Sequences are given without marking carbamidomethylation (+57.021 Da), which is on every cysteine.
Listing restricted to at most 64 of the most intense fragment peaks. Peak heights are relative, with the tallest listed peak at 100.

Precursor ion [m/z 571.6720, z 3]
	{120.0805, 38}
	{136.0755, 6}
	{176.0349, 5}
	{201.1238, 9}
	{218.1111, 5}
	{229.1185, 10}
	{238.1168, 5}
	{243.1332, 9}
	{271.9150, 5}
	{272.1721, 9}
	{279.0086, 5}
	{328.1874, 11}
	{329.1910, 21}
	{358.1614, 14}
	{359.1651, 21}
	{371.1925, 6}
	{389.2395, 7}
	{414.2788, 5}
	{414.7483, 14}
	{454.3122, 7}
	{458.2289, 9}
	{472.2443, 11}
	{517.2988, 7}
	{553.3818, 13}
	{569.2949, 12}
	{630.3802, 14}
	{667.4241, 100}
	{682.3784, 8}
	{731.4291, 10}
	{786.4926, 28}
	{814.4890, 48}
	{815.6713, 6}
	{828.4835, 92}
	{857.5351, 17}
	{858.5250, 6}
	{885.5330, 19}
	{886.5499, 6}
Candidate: VRVVVNFAPTIQEIK
Certainty: 99%
Modifications: none | Formula: C79H133N21O21 | Theoretical neutral mass: 1711.9985 Da | Mass error: -2.5 ppm | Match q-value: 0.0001 | Protein: Neuronal growth regulator 1 (Negr1, Q9Z0J8) | Protein positions: 211-225 | Species: Rattus norvegicus | Measured neutral mass: 1711.994 Da | Stretches of unproven order: V1-V4, E13-K15
Assignments: 120.0805 [b2-NH3 2+], 243.1332 [int. EI], 371.1925 [int. IQE], 389.2395 [y3], 414.7483 [y7 2+], 454.3122 [b4], 517.2988 [y4], 553.3818 [b5], 569.2949 [int. PTIQE], 630.3802 [y5], 667.4241 [b6], 682.3784 [int. PTIQEI], 731.4291 [y6], 786.4926 [a7], 814.4890 [b7], 828.4835 [y7], 857.5351 [a8], 885.5330 [b8]

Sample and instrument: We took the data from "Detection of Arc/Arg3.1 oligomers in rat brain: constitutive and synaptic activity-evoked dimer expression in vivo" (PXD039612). Derived from Rattus norvegicus. Protease used: trypsin. Fragmentation: HCD; instrument: Orbitrap Exploris 480.